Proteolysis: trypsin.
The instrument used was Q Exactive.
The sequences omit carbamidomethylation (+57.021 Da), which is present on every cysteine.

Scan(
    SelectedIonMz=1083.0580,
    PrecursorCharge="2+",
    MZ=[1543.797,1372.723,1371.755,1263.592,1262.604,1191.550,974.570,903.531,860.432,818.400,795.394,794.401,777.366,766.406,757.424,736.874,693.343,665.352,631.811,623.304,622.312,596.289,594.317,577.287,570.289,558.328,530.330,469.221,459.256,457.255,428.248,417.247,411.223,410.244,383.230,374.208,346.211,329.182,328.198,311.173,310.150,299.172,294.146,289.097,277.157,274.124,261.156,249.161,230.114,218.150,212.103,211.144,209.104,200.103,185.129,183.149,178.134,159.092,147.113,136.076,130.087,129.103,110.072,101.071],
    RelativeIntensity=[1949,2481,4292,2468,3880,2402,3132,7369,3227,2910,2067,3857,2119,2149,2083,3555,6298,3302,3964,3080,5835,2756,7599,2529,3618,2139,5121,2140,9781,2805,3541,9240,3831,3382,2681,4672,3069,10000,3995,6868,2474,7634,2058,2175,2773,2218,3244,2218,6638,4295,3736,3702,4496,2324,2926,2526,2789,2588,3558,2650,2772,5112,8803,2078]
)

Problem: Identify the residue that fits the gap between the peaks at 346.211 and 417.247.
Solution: It works out to 71.036, which fits alanine (A) (residue mass 71.037).

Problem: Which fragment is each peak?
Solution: 329.18 y3-17; 417.25 y4; 110.07 H immonium; 299.17 b3; 594.32 a5; 903.53 y8; 693.34 b6; 622.31 b5; 530.33 y5; 129.10 y1-18; 374.21 int(PLY); 209.10 int(HA); 218.15 y2; 1371.76 y12; 328.20 y3-18; 631.81 b11^2; 1262.60 b11; 794.40 b7; 211.14 int(PL); 147.11 y1; 736.87 b13^2; 665.35 a6; 974.57 y9; 623.30 b11-17^2; 346.21 y3; 185.13 b2; 818.40 b14^2; 277.16 int(LY); 130.09 y1-17; 596.29 b10^2; 136.08 Y immonium; 159.09 W immonium; 183.15 int(PL-28); 310.15 int(HAT); 1191.55 b10; 200.10 int(AQ); 249.16 int(LY-28); 766.41 a7; 469.22 int(PYHA); 558.33 int(PLYLA); 777.37 b7-17; 101.07 Q immonium

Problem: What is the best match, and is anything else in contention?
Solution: LANWHATPYHAPLYLAQAK
Estimated confidence: 0.99
Also possible: none

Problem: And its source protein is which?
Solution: 4-amino-5-hydroxymethyl-2-methylpyrimidine phosphate synthase (nmt-1, A7UXC1), residues 9 to 27.

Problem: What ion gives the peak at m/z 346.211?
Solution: What appears at m/z 346.211 is y3, namely the last 3 residues (QAK), charge 1+.